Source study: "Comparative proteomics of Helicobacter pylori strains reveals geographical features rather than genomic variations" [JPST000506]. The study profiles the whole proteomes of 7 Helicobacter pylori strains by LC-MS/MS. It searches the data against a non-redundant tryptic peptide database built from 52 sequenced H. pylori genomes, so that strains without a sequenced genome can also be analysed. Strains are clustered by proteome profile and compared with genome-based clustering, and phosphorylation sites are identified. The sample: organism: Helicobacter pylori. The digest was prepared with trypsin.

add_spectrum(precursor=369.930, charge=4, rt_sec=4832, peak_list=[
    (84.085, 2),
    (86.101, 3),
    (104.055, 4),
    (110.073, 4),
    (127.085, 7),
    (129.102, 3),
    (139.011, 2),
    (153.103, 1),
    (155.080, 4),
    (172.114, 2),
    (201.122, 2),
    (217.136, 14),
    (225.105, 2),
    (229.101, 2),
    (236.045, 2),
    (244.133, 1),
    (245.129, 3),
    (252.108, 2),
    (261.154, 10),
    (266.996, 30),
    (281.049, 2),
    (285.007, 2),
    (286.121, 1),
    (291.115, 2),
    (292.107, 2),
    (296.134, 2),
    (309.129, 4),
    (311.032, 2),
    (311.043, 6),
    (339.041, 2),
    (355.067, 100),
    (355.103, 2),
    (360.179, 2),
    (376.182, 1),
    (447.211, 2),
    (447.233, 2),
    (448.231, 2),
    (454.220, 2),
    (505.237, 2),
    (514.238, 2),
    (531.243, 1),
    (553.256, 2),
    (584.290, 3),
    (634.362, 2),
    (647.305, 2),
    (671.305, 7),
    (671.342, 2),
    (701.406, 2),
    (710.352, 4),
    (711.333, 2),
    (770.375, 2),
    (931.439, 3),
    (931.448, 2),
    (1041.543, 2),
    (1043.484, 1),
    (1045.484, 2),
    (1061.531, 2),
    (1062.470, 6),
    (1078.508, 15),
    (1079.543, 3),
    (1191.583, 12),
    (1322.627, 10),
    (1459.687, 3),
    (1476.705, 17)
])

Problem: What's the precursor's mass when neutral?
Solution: A neutral mass of 1475.691 Da follows from (m/z − 1.00728) × 4.

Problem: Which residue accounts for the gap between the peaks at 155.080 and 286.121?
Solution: The observed gap, 131.041, agrees with the residue mass of methionine (M), 131.040.

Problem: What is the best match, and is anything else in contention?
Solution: {"GPMIGNHVSHAN(deam)NK": "95%"}

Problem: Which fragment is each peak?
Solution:
m/z 104.055: M immonium
m/z 110.073: H immonium
m/z 127.085: a2
m/z 129.102: y1-H2O
m/z 155.080: b2
m/z 244.133: y2-NH3
m/z 261.154: y2
m/z 286.121: b3
m/z 296.134: internal SHA
m/z 309.129: internal GNH
m/z 360.179: y10(3+)
m/z 376.182: y3
m/z 447.211: y4
m/z 454.220: y8(2+)
m/z 531.243: y10-NH3(2+)
m/z 584.290: y5
m/z 671.305: y6
m/z 710.352: y13(2+)
m/z 770.375: y7
m/z 1078.508: y10
m/z 1191.583: y11
m/z 1322.627: y12
m/z 1476.705: parent

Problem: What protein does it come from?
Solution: Large ribosomal subunit protein bL28 (rpmB, P66142, Helicobacter pylori), residues 11 to 24.